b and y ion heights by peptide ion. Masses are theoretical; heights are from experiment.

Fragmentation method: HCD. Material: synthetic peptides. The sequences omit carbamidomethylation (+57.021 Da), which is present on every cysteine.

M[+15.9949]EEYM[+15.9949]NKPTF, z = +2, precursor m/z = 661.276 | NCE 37
'166.086','298' y1
'267.134','500' y2
'277.085','783' b2
'364.187','999' y3
'406.128','771' b3
'458.715','18' y7^2+
'492.282','286' y4
'569.191','124' b4
'606.325','150' y5
'716.227','28' b5
'753.360','175' y6
'916.423','142' y7
'1045.466','45' y8
'1174.509','16' y9

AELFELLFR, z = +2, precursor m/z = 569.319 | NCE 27
'175.119','53' y1
'201.087','799' b2
'314.171','354' b3
'322.187','224' y2
'339.203','3' y5^2+
'412.737','45' y6^2+
'435.271','245' y3
'461.239','49' b4
'469.279','119' y7^2+
'533.800','7' y8^2+
'548.355','366' y4
'590.282','43' b5
'677.398','808' y5
'703.366','37' b6
'816.450','10' b7
'824.466','999' y6
'937.551','615' y7
'1066.593','15' y8

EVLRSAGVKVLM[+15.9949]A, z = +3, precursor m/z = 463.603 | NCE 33
'229.118','194' b2
'237.090','648' y2
'350.174','290' y3
'449.243','61' y4
'470.782','21' b9^2+
'498.303','48' b4
'520.317','199' b10^2+
'524.303','221' y10^2+
'576.859','113' b11^2+
'577.338','356' y5
'580.845','999' y11^2+
'585.336','103' b5
'630.379','173' y12^2+
'656.373','63' b6
'676.406','57' y6
'713.394','194' b7
'733.428','284' y7
'812.462','348' b8
'940.557','64' b9

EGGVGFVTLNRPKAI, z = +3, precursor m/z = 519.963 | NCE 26
'132.102','7' y1
'187.071','9' b2
'203.139','11' y2
'244.093','19' b3
'292.698','1' y5^2+
'331.234','1' y3
'343.161','10' b4
'349.719','8' y6^2+
'400.183','2' b5
'406.261','21' y7^2+
'428.287','15' y4
'456.785','144' y8^2+
'506.319','307' y9^2+
'547.251','3' b6
'579.853','183' y10^2+
'584.388','7' y5
'608.364','999' y11^2+
'657.898','18' y12^2+
'686.409','42' y13^2+
'698.431','27' y6
'713.894','2' b14^2+
'714.920','24' y14^2+
'811.515','19' y7
'912.562','34' y8
'1011.631','7' y9

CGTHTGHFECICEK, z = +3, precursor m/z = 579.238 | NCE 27
'147.113','375' y1
'218.059','186' b2
'276.155','105' y2
'319.107','223' b3
'376.151','433' b7^2+
'436.186','247' y3
'449.685','176' b8^2+
'456.166','84' b4
'493.210','337' y7^2+
'514.206','398' b9^2+
'557.214','95' b5
'561.739','135' y8^2+
'590.250','239' y9^2+
'594.221','260' b10^2+
'640.774','429' y10^2+
'650.763','144' b11^2+
'709.301','999' y5
'709.303','999' y11^2+
'751.294','441' b7
'759.827','218' y12^2+
'788.338','273' y13^2+
'795.300','119' b13^2+
'838.343','559' y6
'985.412','504' y7

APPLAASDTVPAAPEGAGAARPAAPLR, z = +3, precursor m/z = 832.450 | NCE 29
'169.097','440' b2
'175.119','216' y1
'266.150','142' b3
'379.234','245' b4
'450.271','314' b5
'521.308','199' b6
'554.323','80' y12^2+
'786.934','999' y17^2+
'836.468','130' y18^2+
'886.992','315' y19^2+
'923.483','98' b10
'944.505','251' y20^2+
'988.021','454' y21^2+
'1023.540','548' y22^2+
'1059.059','304' y23^2+
'1164.127','609' y25^2+

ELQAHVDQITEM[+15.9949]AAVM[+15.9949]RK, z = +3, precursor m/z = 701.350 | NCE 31
'147.113','67' y1
'243.134','238' b2
'346.200','76' y6^2+
'371.193','253' b3
'419.717','200' y7^2+
'450.249','195' y3
'461.225','258' b8^2+
'484.239','75' y8^2+
'534.762','283' y9^2+
'549.318','295' y4
'568.291','268' b10^2+
'579.289','181' b5
'620.355','478' y5
'678.357','196' b6
'691.392','442' y6
'706.330','96' b12^2+
'741.848','71' b13^2+
'762.381','254' y13^2+
'793.384','318' b7
'830.911','521' y14^2+
'838.427','277' y7
'866.429','361' y15^2+
'921.442','999' b8
'930.459','239' y16^2+
'967.470','278' y8
'1034.526','461' b9
'1068.518','316' y9
'1135.574','84' b10

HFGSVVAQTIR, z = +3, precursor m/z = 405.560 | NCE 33
'175.119','999' y1
'285.135','202' b2
'288.203','142' y2
'389.251','241' y3
'429.188','151' b4
'517.309','271' y4
'528.257','365' b5
'588.346','535' y5
'627.325','159' b6
'687.415','35' y6
'698.362','38' b7

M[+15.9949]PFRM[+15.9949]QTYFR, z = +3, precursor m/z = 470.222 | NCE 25
'175.119','81' y1
'243.129','18' y3^2+
'245.095','70' b2
'274.636','50' b4^2+
'293.653','30' y4^2+
'322.187','179' y2
'348.154','32' b5^2+
'392.164','17' b3
'412.183','56' b6^2+
'462.707','34' b7^2+
'485.251','413' y3
'509.250','185' y7^2+
'582.785','514' y8^2+
'586.298','193' y4
'631.311','999' y9^2+
'714.357','39' y5
'861.392','24' y6

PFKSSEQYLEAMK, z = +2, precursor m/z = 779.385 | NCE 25
'147.113','180' y1
'245.128','344' b2
'278.153','161' y2
'349.190','205' y3
'373.223','366' b3
'460.255','180' b4
'478.233','230' y4
'640.812','111' b11^2+
'657.324','975' y11^2+
'676.330','101' b6
'730.858','419' y12^2+
'754.380','157' y6
'882.439','163' y7
'1011.482','207' y8
'1080.536','103' b9
'1098.514','411' y9
'1185.546','999' y10
'1209.579','159' b10
'1280.616','96' b11
'1313.641','416' y11
'1411.656','163' b12
'1460.709','94' y12

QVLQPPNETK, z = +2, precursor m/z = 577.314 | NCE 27
'147.113','20' y1
'228.134','138' b2
'248.160','45' y2
'341.218','127' b3
'343.179','16' y6^2+
'377.203','4' y3
'463.751','4' y8^2+
'469.277','43' b4
'491.246','13' y4
'588.299','61' y5
'685.352','999' y6
'813.410','48' y7
'926.494','237' y8
'1007.516','4' b9
'1025.563','12' y9